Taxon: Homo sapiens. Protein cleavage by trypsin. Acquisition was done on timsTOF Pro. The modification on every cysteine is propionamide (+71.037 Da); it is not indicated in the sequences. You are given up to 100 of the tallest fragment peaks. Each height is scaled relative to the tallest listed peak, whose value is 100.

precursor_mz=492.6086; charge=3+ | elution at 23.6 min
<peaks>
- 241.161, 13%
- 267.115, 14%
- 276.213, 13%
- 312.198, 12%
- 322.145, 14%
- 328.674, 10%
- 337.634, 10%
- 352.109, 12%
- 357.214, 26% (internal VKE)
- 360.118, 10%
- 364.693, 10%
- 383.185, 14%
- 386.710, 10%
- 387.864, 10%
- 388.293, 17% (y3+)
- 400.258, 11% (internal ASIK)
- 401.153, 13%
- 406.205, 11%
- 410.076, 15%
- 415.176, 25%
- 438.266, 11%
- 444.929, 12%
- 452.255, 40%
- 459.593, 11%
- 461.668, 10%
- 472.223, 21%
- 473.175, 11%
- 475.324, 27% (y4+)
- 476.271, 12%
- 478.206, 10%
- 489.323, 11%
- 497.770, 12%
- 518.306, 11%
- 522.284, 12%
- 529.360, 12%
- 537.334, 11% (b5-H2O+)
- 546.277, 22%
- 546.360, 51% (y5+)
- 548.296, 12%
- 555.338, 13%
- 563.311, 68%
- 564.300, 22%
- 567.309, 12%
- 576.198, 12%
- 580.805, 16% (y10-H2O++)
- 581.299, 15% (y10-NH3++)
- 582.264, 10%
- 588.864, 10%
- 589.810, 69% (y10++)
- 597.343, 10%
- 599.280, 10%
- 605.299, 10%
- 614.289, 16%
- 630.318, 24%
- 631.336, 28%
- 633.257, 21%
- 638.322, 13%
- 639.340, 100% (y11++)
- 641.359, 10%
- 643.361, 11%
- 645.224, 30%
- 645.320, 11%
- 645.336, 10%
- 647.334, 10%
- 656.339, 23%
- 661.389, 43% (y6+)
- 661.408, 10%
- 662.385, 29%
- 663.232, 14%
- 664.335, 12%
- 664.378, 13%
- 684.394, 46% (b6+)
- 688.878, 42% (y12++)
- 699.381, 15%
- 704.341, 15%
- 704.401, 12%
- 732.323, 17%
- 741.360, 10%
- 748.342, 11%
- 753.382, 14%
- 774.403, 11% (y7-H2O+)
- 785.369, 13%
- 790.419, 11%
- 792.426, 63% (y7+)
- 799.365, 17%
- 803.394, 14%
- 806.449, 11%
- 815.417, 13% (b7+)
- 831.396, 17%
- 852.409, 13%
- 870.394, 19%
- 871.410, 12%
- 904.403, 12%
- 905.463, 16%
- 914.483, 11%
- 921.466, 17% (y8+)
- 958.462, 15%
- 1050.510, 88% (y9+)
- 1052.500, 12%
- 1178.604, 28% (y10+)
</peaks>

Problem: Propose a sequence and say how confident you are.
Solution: VVVKEEMDASIKK
Estimated probability: 0.99